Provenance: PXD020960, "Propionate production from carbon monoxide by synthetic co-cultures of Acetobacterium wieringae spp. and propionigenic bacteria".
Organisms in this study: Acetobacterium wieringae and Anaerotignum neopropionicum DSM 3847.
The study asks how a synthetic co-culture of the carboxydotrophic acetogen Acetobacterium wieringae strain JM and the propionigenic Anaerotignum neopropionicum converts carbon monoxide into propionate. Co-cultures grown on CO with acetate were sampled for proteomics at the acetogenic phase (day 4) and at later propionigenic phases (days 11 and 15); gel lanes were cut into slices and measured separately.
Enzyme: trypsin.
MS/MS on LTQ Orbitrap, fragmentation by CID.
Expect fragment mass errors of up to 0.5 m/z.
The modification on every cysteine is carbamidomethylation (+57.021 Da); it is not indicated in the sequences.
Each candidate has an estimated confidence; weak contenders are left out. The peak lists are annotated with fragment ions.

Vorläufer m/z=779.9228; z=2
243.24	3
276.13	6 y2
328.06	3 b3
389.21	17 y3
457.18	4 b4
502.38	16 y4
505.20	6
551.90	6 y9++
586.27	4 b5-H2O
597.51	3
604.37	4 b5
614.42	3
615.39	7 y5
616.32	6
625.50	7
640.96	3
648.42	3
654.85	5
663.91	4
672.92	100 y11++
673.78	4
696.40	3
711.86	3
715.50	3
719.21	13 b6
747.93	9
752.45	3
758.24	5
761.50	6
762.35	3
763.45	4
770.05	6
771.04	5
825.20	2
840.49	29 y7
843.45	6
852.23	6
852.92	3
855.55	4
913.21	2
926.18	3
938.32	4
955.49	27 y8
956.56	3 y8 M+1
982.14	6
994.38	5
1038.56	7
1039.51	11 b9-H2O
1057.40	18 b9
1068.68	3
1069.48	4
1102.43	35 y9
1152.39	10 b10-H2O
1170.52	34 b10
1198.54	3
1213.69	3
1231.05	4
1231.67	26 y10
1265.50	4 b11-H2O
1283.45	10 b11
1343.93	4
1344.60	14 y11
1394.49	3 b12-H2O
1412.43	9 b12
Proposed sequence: TILEM[Oxidation]DPQIILEK
Chance of being right: 99%
Bond coverage: 10 of 12 | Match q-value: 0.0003